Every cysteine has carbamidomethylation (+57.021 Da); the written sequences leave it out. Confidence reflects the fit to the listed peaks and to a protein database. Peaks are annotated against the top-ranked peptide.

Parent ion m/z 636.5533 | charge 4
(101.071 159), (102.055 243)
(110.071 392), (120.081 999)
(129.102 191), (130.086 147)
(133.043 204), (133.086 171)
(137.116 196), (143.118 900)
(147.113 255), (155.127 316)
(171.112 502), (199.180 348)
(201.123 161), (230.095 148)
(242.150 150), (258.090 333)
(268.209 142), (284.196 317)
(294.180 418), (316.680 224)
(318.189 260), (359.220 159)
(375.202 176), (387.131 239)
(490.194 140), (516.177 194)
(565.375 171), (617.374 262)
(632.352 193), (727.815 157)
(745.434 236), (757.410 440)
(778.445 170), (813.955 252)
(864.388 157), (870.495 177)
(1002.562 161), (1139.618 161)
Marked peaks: 147.113 -> y1 +K, 294.180 -> y2 +F, 778.445 -> y7, 171.112 -> b2 +VA, 490.194 -> b5 +DGM[+15.9949], 864.388 -> b9, 129.102 -> y1-H2O, 130.086 -> y1-NH3, 143.118 -> a2, 242.150 -> GAL internal, 375.202 -> VFGA internal, 387.131 -> PCE internal, 516.177 -> PCEE internal, 101.071 -> Q immonium, 102.055 -> E immonium, 120.081 -> F immonium, 133.043 -> C(cam) immonium
Leading candidate: VADGM[+15.9949]VFGALLPCEECSGQLVFK
Match probability: 0.90
Other candidates: none close
Modifications: oxidation on M5
Elemental formula: C111H175N27O35S3
Theoretical neutral mass: 2542.1906 Da
Intensity explained: 49%
Bond coverage: 6 of 22
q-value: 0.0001
From protein: Poly [ADP-ribose] polymerase 1 (PARP1, P09874)
Observed mass: 2542.184 Da
Order taken from the database: V1-A2, D3-M5, V6-A9, L10-C16, S17-V21

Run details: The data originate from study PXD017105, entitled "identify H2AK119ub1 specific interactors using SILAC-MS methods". The specimen is from Homo sapiens. The sample: strain: HEK293T; material: nuclear extract pull-down; extract: mononucleosome pull-down, in-gel digest; bait: H2AK119ub1 mononucleosome and unmodified H2A mononucleosome mixed. Digestion: trypsin. Peptides were fragmented with HCD and the spectra were recorded on Q Exactive.